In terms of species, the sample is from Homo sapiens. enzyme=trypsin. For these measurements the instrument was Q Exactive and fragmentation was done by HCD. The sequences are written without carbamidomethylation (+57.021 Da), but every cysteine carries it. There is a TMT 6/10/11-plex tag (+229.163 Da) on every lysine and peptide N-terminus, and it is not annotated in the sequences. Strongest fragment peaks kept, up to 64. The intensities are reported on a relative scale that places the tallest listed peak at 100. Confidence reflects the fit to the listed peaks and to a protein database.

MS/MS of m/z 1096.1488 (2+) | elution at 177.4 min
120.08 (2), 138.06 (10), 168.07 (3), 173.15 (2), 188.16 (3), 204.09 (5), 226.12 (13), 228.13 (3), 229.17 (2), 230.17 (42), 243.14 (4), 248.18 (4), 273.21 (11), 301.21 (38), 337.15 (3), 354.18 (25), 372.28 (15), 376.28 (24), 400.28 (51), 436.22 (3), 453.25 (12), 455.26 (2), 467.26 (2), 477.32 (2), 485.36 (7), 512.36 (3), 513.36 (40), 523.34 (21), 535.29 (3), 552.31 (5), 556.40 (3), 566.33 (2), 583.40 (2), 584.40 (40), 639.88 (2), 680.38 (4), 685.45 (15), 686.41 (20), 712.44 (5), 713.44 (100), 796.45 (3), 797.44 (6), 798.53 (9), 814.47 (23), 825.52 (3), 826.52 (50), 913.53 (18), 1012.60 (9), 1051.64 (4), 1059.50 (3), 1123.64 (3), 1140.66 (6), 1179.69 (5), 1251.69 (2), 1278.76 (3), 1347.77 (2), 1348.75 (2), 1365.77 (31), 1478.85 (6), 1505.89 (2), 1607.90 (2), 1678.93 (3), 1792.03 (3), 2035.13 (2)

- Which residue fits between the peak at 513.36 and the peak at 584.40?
  It works out to 71.04, which fits alanine (A) (residue mass 71.04).

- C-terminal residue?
  Lysine (K).

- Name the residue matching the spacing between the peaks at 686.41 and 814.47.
  The residue matching the gap of 128.06 is glutamine (Q), residue mass 128.06.

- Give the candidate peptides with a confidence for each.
  AVLAELPQQVVQYFK
Conf.: confident, 99%

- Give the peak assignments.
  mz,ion
120.08,imm F
226.12,int PQ
228.13,int QV
230.17,whole tag
273.21,a1
301.21,b1
354.18,int PQQ
372.28,a2
376.28,y1
400.28,b2
453.25,int PQQV
455.26,int QQVV
467.26,int LPQQ
485.36,a3
513.36,b3
523.34,y2
552.31,int PQQVV
556.40,a4
584.40,b4
680.38,int PQQVVQ
685.45,a5
686.41,y3
713.44,b5
796.45,y4-H2O
797.44,y4-NH3
798.53,a6
814.47,y4
826.52,b6
913.53,y5
1012.60,y6
1051.64,b8
1123.64,y7-NH3
1140.66,y7
1179.69,b9
1251.69,y8-NH3
1278.76,b10
1348.75,y9-NH3
1365.77,y9
1478.85,y10
1505.89,b12
1607.90,y11
1678.93,y12
1792.03,y13

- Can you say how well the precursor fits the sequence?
  The m/z calculates to 1096.1482, so the error is +0.6 ppm.